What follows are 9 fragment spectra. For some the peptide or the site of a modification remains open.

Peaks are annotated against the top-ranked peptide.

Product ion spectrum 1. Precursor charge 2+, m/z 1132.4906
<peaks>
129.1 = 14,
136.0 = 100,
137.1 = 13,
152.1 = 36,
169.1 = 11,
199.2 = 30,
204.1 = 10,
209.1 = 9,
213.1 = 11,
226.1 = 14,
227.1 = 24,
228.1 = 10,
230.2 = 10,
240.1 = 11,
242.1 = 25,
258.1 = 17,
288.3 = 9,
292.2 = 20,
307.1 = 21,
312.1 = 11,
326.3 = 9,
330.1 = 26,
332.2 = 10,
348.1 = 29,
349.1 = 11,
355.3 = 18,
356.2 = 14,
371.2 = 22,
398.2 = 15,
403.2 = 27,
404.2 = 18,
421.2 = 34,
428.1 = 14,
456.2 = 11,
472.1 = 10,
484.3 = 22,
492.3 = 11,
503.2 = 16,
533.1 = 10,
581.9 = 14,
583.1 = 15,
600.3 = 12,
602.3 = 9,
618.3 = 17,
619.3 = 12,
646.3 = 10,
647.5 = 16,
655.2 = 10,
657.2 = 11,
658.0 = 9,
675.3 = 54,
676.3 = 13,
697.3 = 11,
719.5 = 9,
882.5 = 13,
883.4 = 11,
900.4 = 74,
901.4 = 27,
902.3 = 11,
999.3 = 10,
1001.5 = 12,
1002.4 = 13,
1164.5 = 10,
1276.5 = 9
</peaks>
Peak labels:
136.0 Imm-Y
900.4 y9-H3PO4
675.3 y7-H3PO4
199.2 a2
227.1 b2
484.3 b4
355.3 b3
618.3 y6-H3PO4
503.2 y5-H3PO4
647.5 b5
583.1 y5-H2O or y11-H3PO4(2+)
129.1 y1-H2O
1002.4 b8
676.3 y7-H3PO4 M+1
1001.5 y10-H3PO4
456.2 a4
1164.5 y11-H3PO4
204.1 y2
209.1 b2-H2O
What it could be:
1) ILQEYQVQYTPQGDS(+79.97)DDGK [firm]
PTMs: phosphorylation on S15
Precursor error: -0.7 ppm
Organism: Mus musculus

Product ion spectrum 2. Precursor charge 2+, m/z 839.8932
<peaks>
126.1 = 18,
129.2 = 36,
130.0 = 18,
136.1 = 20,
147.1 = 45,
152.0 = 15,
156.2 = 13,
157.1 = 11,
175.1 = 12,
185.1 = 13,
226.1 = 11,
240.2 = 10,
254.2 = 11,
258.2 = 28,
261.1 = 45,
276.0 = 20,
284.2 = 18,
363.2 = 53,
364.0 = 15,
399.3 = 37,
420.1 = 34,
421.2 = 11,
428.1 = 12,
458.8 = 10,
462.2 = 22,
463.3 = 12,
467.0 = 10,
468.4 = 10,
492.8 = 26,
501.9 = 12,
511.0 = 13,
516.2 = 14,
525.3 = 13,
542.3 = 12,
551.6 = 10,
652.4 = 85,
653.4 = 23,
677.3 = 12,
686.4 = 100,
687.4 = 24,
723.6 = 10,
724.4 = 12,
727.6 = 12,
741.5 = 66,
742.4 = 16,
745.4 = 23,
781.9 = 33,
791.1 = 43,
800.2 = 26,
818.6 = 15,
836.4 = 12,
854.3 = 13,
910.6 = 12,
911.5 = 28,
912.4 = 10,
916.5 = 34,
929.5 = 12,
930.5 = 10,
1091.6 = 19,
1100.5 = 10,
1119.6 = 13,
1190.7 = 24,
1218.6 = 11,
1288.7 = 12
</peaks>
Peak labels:
652.4 b8-H3PO4
363.2 y3
147.1 y1
791.1 prec-H3PO4(2+)
399.3 b5
129.2 b2 or y1-H2O
911.5 y9-H2O
653.4 b8-H3PO4 M+1
745.4 y7
462.2 y4
364.0 y3 M+1
516.2 b11(2+)
1119.6 b13-H3PO4
836.4 b10-H3PO4
929.5 y9
1218.6 b14-H3PO4
468.4 a6
1100.5 b12-H2O
What it could be:
1) AGGGRPSS(+79.97)PSPSVVSEK [tentative]
2) AGGGRPS(+79.97)SPSPSVVSEK [speculative]
3) AGGGRPSSPS(+79.97)PSVVSEK [speculative]
Organism: Mus musculus

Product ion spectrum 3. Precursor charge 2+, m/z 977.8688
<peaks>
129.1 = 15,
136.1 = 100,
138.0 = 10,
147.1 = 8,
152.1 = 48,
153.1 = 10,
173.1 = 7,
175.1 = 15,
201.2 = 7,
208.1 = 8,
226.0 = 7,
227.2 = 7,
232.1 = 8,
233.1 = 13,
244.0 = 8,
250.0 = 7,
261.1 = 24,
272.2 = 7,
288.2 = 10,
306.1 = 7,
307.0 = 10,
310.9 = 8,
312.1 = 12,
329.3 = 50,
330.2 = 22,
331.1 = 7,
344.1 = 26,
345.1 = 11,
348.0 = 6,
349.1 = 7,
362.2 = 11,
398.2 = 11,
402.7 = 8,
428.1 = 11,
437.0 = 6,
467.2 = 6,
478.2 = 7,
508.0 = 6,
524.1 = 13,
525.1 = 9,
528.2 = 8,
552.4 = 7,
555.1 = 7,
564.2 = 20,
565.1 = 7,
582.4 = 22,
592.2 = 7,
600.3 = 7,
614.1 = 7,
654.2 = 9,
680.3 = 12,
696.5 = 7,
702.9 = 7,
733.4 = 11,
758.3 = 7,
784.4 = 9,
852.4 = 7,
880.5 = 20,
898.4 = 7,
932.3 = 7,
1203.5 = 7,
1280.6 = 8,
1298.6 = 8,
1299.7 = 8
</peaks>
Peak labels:
329.3 y3
344.1 b3-H2O
261.1 b2
582.4 y6-H3PO4
175.1 y1
233.1 a2
680.3 y6
733.4 b7
362.2 b3
398.2 y4-H3PO4
232.1 y2
528.2 y10(2+)
478.2 y4-H2O
696.5 y7-H3PO4
What it could be:
1) METVSNAS(+79.97)SSSNPSS(+79.97)PGR [tentative]
2) METVSNASS(+79.97)SSNPSS(+79.97)PGR [speculative]
3) METVSNASSS(+79.97)SNPSS(+79.97)PGR [speculative]
4) METVSNASSSS(+79.97)NPSS(+79.97)PGR [speculative]
Organism: Mus musculus

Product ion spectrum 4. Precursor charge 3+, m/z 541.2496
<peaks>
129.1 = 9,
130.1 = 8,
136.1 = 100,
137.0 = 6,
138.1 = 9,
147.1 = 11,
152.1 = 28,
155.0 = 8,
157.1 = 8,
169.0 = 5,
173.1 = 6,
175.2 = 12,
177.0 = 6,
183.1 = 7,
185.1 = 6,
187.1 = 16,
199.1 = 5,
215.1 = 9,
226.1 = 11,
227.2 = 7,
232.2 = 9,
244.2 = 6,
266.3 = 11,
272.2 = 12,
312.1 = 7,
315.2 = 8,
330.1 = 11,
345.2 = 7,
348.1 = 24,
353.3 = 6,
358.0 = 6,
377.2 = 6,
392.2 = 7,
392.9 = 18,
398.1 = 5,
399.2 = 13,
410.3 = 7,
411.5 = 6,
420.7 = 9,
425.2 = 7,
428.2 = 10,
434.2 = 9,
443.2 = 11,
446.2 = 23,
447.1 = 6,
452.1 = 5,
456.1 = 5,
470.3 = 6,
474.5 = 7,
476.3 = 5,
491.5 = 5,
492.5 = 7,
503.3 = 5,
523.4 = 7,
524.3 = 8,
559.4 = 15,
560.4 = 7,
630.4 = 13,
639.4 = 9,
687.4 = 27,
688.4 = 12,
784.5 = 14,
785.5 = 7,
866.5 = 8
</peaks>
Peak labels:
687.4 y7
446.2 y4
392.9 y8(2+)
559.4 y5
784.5 y8
630.4 y6
688.4 y7 M+1
175.2 y1
215.1 y2-NH3
232.2 y2
639.4 b13(2+)
345.2 y3
785.5 y8 M+1
560.4 y5 M+1
447.1 y4 M+1
173.1 y3(2+)
185.1 b4(2+)
476.3 y9(2+)
What it could be:
1) GSHSQSSS(+79.97)PGALTLGR [tentative]
2) GSHS(+79.97)QSSSPGALTLGR [speculative]
3) GS(+79.97)HSQSSSPGALTLGR [speculative]
4) GSHSQS(+79.97)SSPGALTLGR [speculative]
Organism: Mus musculus

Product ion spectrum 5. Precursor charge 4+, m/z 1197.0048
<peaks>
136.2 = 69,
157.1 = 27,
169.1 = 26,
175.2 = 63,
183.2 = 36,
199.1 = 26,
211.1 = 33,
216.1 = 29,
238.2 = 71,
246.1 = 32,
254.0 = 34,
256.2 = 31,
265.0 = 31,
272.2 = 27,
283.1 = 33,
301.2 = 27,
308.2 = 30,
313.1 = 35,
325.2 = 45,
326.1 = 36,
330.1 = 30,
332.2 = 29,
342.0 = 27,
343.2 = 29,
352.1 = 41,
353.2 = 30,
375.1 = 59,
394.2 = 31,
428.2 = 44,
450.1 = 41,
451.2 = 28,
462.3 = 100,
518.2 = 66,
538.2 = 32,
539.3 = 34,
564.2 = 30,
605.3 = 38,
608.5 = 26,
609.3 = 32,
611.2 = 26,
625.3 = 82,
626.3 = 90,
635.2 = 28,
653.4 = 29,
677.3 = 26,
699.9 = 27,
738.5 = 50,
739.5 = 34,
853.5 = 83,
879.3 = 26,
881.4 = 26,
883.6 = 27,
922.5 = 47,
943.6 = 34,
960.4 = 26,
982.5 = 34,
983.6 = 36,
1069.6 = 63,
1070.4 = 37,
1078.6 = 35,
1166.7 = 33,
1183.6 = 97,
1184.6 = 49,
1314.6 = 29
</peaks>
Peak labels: no assignments
What it could be: no peptide assigned

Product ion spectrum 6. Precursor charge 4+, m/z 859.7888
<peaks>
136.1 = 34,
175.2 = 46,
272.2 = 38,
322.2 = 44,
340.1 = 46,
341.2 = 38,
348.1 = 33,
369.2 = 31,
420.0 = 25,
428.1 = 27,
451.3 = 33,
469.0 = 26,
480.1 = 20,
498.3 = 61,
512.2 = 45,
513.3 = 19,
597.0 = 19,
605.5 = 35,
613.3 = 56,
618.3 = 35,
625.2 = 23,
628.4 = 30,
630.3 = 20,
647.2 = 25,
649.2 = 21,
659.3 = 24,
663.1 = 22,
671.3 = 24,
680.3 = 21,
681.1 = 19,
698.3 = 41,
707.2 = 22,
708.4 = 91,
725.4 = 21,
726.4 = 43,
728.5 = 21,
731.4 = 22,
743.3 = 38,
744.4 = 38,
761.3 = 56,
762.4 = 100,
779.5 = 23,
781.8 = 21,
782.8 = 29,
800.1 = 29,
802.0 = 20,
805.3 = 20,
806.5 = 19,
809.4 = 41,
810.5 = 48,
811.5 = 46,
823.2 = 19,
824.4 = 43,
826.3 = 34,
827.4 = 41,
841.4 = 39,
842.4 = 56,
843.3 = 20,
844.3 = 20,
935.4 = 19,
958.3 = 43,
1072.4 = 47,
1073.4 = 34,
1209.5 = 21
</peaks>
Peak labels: no assignments
What it could be: not identified

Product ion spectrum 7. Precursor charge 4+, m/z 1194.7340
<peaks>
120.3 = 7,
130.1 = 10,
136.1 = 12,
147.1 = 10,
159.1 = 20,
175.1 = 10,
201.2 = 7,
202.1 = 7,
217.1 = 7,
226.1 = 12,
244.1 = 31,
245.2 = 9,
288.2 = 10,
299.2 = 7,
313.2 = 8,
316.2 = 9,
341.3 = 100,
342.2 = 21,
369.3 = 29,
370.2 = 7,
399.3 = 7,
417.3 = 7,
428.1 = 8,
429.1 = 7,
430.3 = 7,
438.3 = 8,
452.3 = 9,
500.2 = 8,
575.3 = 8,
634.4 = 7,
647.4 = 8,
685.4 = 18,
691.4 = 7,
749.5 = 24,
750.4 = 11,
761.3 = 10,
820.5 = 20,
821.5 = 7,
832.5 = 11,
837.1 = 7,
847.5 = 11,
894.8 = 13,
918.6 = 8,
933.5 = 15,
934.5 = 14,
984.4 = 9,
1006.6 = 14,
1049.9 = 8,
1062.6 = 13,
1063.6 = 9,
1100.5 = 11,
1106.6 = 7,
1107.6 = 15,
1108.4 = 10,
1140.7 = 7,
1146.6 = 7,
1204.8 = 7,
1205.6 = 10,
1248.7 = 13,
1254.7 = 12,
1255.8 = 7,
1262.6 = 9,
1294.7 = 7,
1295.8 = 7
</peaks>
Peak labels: no assignments
What it could be: no reliable match

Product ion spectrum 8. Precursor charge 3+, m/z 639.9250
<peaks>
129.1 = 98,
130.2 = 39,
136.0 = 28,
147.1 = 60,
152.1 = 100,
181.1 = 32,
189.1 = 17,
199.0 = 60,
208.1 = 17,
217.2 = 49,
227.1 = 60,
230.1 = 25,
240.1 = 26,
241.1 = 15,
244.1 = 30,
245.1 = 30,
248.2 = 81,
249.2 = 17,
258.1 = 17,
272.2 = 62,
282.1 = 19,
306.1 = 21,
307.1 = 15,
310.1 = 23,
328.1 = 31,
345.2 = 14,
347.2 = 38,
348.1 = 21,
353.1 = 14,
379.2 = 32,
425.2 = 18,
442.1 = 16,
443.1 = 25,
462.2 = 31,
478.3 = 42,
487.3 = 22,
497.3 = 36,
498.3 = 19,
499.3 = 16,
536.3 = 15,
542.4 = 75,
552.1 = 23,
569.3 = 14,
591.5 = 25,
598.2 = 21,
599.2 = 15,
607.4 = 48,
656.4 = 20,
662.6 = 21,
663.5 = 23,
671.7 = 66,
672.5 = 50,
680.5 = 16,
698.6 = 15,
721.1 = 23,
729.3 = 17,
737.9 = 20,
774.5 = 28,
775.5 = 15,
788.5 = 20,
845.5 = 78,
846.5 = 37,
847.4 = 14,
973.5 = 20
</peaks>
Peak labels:
129.1 y1-H2O
248.2 y2
147.1 y1
227.1 b2-H2O
217.2 a2
347.2 y3
328.1 b3-H2O
462.2 y4
245.1 b2
443.1 b4-H2O
230.1 y2-H2O
598.2 b10-H2O(2+)
788.5 y14-H3PO4(2+)
536.3 y9(2+)
353.1 y6(2+)
What it could be:
1) EDTDQEEKAS(+79.97)NEDVTK [firm]
PTMs: phosphorylation on S10
Precursor error: +0.4 ppm
Organism: Mus musculus

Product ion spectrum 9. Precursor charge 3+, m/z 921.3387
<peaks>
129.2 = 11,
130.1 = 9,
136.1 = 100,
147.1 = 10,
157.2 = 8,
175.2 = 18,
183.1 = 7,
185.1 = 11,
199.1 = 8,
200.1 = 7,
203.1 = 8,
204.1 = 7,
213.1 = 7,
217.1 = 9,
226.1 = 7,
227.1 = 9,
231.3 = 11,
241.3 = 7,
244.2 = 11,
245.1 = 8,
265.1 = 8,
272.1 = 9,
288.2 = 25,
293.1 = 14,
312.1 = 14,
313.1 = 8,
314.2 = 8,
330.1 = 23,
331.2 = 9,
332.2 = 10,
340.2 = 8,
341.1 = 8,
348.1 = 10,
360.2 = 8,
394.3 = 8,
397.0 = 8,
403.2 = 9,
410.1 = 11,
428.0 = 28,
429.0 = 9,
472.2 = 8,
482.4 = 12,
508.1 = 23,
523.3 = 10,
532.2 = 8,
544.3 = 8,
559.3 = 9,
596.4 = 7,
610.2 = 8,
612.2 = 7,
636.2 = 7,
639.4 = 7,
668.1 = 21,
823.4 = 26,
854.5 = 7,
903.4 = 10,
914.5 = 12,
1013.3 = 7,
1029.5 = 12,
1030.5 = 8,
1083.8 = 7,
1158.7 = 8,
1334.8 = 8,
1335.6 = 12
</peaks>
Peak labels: no assignments
What it could be: no reliable match

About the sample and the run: The sample originates from Mus musculus. Mass spectrometer used: Orbitrap Fusion Lumos. The fragment scans are low resolution (about ±0.5 m/z).